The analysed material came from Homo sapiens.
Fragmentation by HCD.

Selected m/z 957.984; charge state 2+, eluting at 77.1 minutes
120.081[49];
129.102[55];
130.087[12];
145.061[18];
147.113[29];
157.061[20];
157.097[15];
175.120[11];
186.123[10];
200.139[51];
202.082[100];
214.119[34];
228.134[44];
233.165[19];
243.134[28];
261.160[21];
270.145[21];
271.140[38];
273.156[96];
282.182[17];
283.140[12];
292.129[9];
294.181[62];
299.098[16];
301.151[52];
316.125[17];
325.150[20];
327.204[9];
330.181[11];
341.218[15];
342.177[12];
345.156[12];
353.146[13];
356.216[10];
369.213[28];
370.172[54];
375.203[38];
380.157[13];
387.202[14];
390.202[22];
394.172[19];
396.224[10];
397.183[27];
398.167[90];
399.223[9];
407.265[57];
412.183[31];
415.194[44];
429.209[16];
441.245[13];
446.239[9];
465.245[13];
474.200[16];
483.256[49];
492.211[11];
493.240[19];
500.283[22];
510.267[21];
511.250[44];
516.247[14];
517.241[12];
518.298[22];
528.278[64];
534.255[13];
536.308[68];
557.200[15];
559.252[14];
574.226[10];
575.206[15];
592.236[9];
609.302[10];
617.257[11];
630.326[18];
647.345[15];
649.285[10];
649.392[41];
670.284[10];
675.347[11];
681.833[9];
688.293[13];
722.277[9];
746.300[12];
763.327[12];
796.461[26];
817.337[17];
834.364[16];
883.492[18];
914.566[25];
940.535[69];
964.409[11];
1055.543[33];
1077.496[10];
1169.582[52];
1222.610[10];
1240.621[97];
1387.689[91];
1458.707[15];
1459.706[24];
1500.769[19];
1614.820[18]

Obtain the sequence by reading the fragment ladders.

Converting the precursor at m/z 957.984 (2+) to neutral mass gives 1913.953 Da.

y ions read from the C-terminal end; the starting point is water plus a proton (19.018):
y1 147.113: +128.095 = K
y2 294.181: +147.068 = F
y3 407.265: +113.084 = L/I
y4 536.308: +129.043 = E
y5 649.392: +113.084 = L/I
y6 796.461: +147.069 = F
y7 883.492: +87.031 = S
y9 1055.543: +172.051 = a gap that may be D + G (this step gives no order)
y10 1169.582: +114.039 = N
y11 1240.621: +71.039 = A
y12 1387.689: +147.068 = F
y13 1500.769: +113.080 = L/I
y14 1614.820: +114.051 = N
From the final y ion to the whole peptide (MH+): 300.14 = a gap that may be H + Y, or N + W (this step gives no order)

b series, N-terminal end first, starting from the mass of a proton (1.007):
b2 145.061: +144.054 = a gap that may be G + S (this step gives no order)
b3 202.082: +57.021 = G
b4 301.151: +99.069 = V
b5 415.194: +114.043 = N
b6 528.278: +113.084 = L/I
b7 675.347: +147.069 = F

From these steps alone: (144.054 Da)GVNLFAN(172.051 Da)SFLELFK. Read L as L or I.

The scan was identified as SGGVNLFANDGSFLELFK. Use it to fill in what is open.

SG weighs 144.053, for the gap of 144.054.
DG weighs 172.048, for the gap of 172.051.
Calculated mass 1913.952 Da; observed 1913.953 Da.

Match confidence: 99%
Peak labels: y1 = 147.113, y2 = 294.181, y3 = 407.265, y4 = 536.308, y5 = 649.392, y6 = 796.461, y7 = 883.492, y9 = 1055.543, y10 = 1169.582, y11 = 1240.621, y12 = 1387.689, y13 = 1500.769, y14 = 1614.820, b2 = 145.061, b3 = 202.082, b4 = 301.151, b5 = 415.194, b6 = 528.278, b7 = 675.347, y1-18 = 129.102, y1-17 = 130.087, y4-18 = 518.298, y11-18 = 1222.610, b4-18 = 283.140, b5-18 = 397.183, b5-17 = 398.167, b6-18 = 510.267, b6-17 = 511.250, a4 = 273.156, a5 = 387.202, a6 = 500.283, int. GV = 157.097, int. VN-28 = 186.123, int. NL-28 = 200.139, int. VN = 214.119, int. NL = 228.134, int. LF-28 = 233.165, int. LE = 243.134, int. LF = 261.160, int. GVN = 271.140, int. GSF = 292.129, int. VNL = 327.204, int. LEL = 356.216, int. NLF = 375.203, int. FLE = 390.202, int. NLFA = 446.239, imm F = 120.081